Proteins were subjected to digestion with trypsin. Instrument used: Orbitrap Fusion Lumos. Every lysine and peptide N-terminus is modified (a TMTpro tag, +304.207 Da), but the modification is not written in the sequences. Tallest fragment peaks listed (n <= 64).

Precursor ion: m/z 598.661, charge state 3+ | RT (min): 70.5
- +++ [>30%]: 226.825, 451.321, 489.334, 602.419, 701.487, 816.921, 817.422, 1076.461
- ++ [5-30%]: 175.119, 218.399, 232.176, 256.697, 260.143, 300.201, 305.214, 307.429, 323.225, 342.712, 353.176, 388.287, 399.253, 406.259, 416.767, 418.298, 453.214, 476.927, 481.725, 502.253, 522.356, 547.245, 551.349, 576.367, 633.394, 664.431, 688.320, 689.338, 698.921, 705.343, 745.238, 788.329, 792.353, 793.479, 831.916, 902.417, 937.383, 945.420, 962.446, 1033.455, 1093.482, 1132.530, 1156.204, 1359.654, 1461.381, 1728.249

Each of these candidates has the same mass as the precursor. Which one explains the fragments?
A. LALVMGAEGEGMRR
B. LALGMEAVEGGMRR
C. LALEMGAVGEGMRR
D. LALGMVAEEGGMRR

(A)
Looking at matched b and y ions, we get 13 for A, 7 for B, 7 for C and 8 for D.

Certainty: firm
Peak assignments: 175.119 y1 | 260.143 y4²⁺ | 305.214 cleaved tag | 353.176 y6²⁺ | 418.298 b1 | 453.214 y8²⁺ | 481.725 y9²⁺ | 489.334 b2 | 502.253 y4-NH3 | 547.245 y10²⁺ | 602.419 b3 | 688.320 y6-NH3 | 701.487 b4 | 705.343 y6 | 945.420 y9-NH3 | 962.446 y9 | 1076.461 y10-NH3 | 1093.482 y10 | 1359.654 y13-NH3